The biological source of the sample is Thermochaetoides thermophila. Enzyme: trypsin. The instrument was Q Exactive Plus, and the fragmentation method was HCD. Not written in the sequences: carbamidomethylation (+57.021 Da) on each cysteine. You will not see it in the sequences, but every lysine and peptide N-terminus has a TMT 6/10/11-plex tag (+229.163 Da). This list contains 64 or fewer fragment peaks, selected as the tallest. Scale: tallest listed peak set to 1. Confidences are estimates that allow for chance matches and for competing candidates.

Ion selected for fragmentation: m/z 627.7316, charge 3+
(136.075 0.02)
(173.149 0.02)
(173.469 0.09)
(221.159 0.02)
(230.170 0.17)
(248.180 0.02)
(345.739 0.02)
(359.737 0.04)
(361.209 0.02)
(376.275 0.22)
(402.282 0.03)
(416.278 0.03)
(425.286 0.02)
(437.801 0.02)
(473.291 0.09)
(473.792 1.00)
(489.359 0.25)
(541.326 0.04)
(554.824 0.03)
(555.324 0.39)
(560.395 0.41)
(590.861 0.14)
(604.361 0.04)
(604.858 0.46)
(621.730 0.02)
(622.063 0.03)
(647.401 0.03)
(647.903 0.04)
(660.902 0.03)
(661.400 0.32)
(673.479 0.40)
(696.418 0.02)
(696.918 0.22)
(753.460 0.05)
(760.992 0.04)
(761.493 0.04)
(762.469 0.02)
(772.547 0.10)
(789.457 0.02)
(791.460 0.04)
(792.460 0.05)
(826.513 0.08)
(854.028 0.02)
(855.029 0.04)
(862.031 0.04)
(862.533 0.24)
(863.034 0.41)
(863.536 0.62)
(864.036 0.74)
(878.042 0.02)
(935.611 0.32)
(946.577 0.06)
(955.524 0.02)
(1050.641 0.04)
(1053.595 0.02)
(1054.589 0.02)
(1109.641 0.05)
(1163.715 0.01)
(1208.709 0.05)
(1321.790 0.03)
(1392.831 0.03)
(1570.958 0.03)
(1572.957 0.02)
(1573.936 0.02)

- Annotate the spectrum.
  376.28 is y1 +K, 489.36 is y2 +L, 560.40 is y3 +A, 673.48 is y4 +L, 772.55 is y5 +V, 935.61 is y6 +Y, 1050.64 is y7 +D, 1163.72 is y8 +L, 760.99 is y9^2 +K, 361.21 is b1 +M, 359.74 is b2^2 +K, 416.28 is b3^2 +L, 946.58 is b4 +D, 473.79 is b4^2, 1109.64 is b5 +Y, 555.32 is b5^2, 1208.71 is b6 +V, 604.86 is b6^2, 1321.79 is b7 +L, 661.40 is b7^2, 1392.83 is b8 +A, 696.92 is b8^2, 753.46 is b9^2 +L, 621.73 is parent-H2O^3, 136.08 is Y immonium, 230.17 is whole tag, 622.06 is parent-H2O^3 isotope, 761.49 is y9^2 isotope

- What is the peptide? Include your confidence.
  MKLDYVLALK (secure)

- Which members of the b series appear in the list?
  b1, b2, b3, b4, b5, b6, b7, b8 and b9.

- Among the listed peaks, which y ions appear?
  y1, y2, y3, y4, y5, y6, y7, y8 and y9.

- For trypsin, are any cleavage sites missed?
  Count: 1. Location: after K2.